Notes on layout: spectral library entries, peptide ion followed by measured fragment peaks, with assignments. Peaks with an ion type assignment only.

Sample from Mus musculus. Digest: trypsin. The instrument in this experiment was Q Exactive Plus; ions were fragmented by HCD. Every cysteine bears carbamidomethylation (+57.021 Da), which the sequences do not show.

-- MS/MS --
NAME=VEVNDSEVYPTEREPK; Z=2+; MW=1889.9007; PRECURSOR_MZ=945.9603
No.	mass/charge	Rel. Int.	ion
1	201.12	192	a2
2	214.12	26	int VN
3	229.12	516	b2
4	230.07	24	int ND
5	244.17	169	y2
6	328.19	90	b3
7	329.15	122	int VND
8	431.18	26	int DSEV
9	442.23	28	b4
10	446.15	32	int NDSE
11	529.31	111	y4
12	557.26	52	b5
13	613.29	26	int PTERE
14	644.29	42	b6
15	755.33	51	b7-18
16	759.39	32	y6
17	773.33	128	b7
18	838.44	46	y7-18
19	839.43	25	y7-17
20	854.39	31	b8-18
21	856.45	999	y7
22	1001.51	34	y8-18
23	1019.51	567	y8
24	1118.59	249	y9
25	1247.62	132	y10
26	1334.66	199	y11
27	1449.68	95	y12
28	1546.70	34	y13-17
29	1563.71	150	y13
30	1619.76	41	a14
31	1647.74	134	b14
32	1662.80	42	y14
Confidence: almost certain, 99%

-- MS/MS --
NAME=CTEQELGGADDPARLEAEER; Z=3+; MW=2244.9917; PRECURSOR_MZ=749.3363
No.	mass/charge	Rel. Int.	ion
1	175.12	363	y1
2	234.09	463	a2
3	240.10	270	int EQ-18
4	244.07	242	b2-18
5	258.11	283	int EQ
6	262.09	495	b2
7	304.16	624	y2
8	371.19	153	int QEL
9	373.12	427	b3-18
10	391.13	279	b3
11	502.16	64	b4-17
12	504.24	154	y4
13	519.18	191	b4
14	535.78	999	y9^2
15	593.30	237	y10^2
16	630.22	117	b5-18
17	631.20	120	b5-17
18	648.23	200	b5
19	714.84	124	y13^2
20	715.34	168	y13^2+i
21	743.35	652	y14^2
22	746.36	70	y6
23	799.89	549	y15^2
24	855.91	51	y16-17^2
25	864.41	336	y16^2
26	919.93	174	y17-17^2
27	928.44	195	y17^2
28	983.94	43	y18-18^2
29	992.96	229	y18^2
30	1053.53	57	y9-17
31	1070.55	209	y9
Confidence: almost certain, 99%

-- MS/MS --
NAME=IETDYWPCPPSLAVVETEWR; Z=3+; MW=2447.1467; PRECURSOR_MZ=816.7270
No.	mass/charge	Rel. Int.	ion
1	175.12	165	y1
2	215.14	307	a2
3	230.10	220	int PC-28
4	243.13	322	b2
5	258.09	319	int PC
6	264.13	147	int PPS-18
7	282.14	150	int PPS
8	326.17	112	b3-18
9	344.17	107	y2-17
10	350.15	135	int YW
11	360.14	118	int ETE
12	361.20	423	y2
13	380.14	138	int TDY
14	395.23	120	int PPSL
15	444.17	124	int WPC
16	459.21	126	b4
17	465.18	89	int DYW
18	466.27	195	int PPSLA
19	490.24	87	y3
20	509.19	98	int ETDY
21	565.33	160	int PPSLAV
22	566.23	105	int TDYW
23	591.29	398	y4
24	594.28	89	a5
25	622.27	190	b5
26	692.37	804	y12^2
27	702.32	109	y5-18
28	720.33	611	y5
29	780.36	98	a6
30	790.33	125	b6-18
31	808.35	365	b6
32	819.40	999	y6
33	900.45	96	y7-18
34	918.46	785	y7
35	989.50	532	y8
36	1065.43	133	b8
37	1102.59	183	y9
38	1189.62	199	y10
39	1286.67	453	y11
40	1383.73	595	y12
Confidence: almost certain, 99%

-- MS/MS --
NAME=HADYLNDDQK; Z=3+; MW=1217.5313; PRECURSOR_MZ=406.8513
No.	mass/charge	Rel. Int.	ion
1	86.10	999	immonium L/I
2	87.06	112	immonium N
3	88.04	33	immonium D
4	101.07	115	immonium Q
5	110.07	365	immonium H
6	129.10	318	y1-18
7	130.09	125	y1-17
8	136.08	174	immonium Y
9	147.11	185	y1
10	181.11	41	a2
11	209.10	173	b2
12	230.08	64	int ND
13	257.16	102	y2-18
14	258.14	259	y2-17
15	275.17	143	y2
16	306.12	230	b3-18
17	324.13	337	b3
18	345.10	49	int NDD
19	390.20	77	y3
20	459.20	182	a4
21	469.18	43	b4-18
22	487.19	548	b4
23	505.22	99	y4
24	572.28	41	a5
25	600.28	59	b5
26	602.24	162	y5-17
27	619.27	201	y5
Confidence: almost certain, 99%

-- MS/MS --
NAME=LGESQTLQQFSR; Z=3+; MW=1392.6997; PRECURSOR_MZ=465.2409
No.	mass/charge	Rel. Int.	ion
1	101.07	290	immonium Q
2	102.06	52	immonium E
3	120.08	229	immonium F
4	143.12	51	a2
5	158.09	84	y1-17
6	159.08	63	int GE-28
7	171.11	162	b2
8	175.12	264	y1
9	187.07	117	int GE
10	187.14	117	int TL-28
11	215.14	55	int TL
12	216.10	104	int SQ
13	242.15	52	int LQ
14	245.12	107	y2-17
15	262.15	289	y2
16	274.10	70	int GES
17	299.14	88	int SQT-18
18	300.16	125	b3
19	317.15	58	int SQT
20	324.17	66	y5-18^2
21	369.18	70	b4-18
22	387.19	56	b4
23	409.22	549	y3
24	515.25	86	b5
25	519.27	132	y4-18
26	520.25	136	y4-17
27	537.28	805	y4
28	598.28	228	b6-18
29	599.27	100	b6-17
30	616.29	139	b6
31	647.33	133	y5-18
32	648.31	495	y5-17
33	665.34	999	y5
34	778.42	159	y6
35	879.47	92	y7
Confidence: almost certain, 99%